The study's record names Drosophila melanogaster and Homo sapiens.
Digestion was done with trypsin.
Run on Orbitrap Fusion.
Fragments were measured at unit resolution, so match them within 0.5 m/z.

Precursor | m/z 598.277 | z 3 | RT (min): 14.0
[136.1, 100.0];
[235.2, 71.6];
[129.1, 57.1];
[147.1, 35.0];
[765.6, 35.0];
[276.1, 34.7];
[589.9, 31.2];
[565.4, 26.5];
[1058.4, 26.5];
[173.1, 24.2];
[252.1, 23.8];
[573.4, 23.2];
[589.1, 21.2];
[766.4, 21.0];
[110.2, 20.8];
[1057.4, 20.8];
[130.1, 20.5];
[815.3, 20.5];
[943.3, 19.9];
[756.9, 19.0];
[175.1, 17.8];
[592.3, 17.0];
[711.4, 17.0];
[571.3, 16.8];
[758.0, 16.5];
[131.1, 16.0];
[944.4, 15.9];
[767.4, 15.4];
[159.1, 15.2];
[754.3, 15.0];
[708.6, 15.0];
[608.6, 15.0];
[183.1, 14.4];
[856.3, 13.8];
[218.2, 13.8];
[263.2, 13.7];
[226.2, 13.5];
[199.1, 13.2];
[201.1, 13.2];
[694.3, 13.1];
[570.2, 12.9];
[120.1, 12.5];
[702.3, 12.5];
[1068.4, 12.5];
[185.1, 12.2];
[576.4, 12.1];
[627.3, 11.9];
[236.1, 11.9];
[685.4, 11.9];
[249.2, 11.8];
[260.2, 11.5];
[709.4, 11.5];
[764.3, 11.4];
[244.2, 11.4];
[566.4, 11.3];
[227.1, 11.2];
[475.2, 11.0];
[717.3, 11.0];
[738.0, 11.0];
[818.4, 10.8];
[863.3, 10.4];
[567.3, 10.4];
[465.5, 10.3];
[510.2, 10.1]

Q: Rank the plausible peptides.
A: YVNSLSHEVC[+57.0215]EQEAK
Estimated confidence: high

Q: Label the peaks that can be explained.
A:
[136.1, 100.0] Y immonium;
[235.2, 71.6] a2;
[129.1, 57.1] y1-H2O;
[147.1, 35.0] y1;
[765.6, 35.0] y13^2;
[276.1, 34.7] none;
[589.9, 31.2] none;
[565.4, 26.5] y9^2;
[1058.4, 26.5] none;
[173.1, 24.2] none;
[252.1, 23.8] none;
[573.4, 23.2] none;
[589.1, 21.2] none;
[766.4, 21.0] none;
[110.2, 20.8] none;
[1057.4, 20.8] none;
[130.1, 20.5] none;
[815.3, 20.5] none;
[943.3, 19.9] none;
[756.9, 19.0] none;
[175.1, 17.8] none;
[592.3, 17.0] none;
[711.4, 17.0] none;
[571.3, 16.8] none;
[758.0, 16.5] none;
[131.1, 16.0] none;
[944.4, 15.9] none;
[767.4, 15.4] none;
[159.1, 15.2] none;
[754.3, 15.0] none;
[708.6, 15.0] none;
[608.6, 15.0] none;
[183.1, 14.4] none;
[856.3, 13.8] none;
[218.2, 13.8] y2;
[263.2, 13.7] b2;
[226.2, 13.5] none;
[199.1, 13.2] none;
[201.1, 13.2] y2-NH3;
[694.3, 13.1] none;
[570.2, 12.9] none;
[120.1, 12.5] none;
[702.3, 12.5] none;
[1068.4, 12.5] none;
[185.1, 12.2] none;
[576.4, 12.1] none;
[627.3, 11.9] none;
[236.1, 11.9] none;
[685.4, 11.9] none;
[249.2, 11.8] none;
[260.2, 11.5] none;
[709.4, 11.5] none;
[764.3, 11.4] y6;
[244.2, 11.4] none;
[566.4, 11.3] none;
[227.1, 11.2] none;
[475.2, 11.0] y4;
[717.3, 11.0] none;
[738.0, 11.0] none;
[818.4, 10.8] none;
[863.3, 10.4] y7;
[567.3, 10.4] none;
[465.5, 10.3] none;
[510.2, 10.1] none

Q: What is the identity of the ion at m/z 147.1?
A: The peak at m/z 147.1 is y1: the last residue (K), charge 1+.

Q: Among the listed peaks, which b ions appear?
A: b2.

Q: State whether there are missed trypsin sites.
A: No missed sites.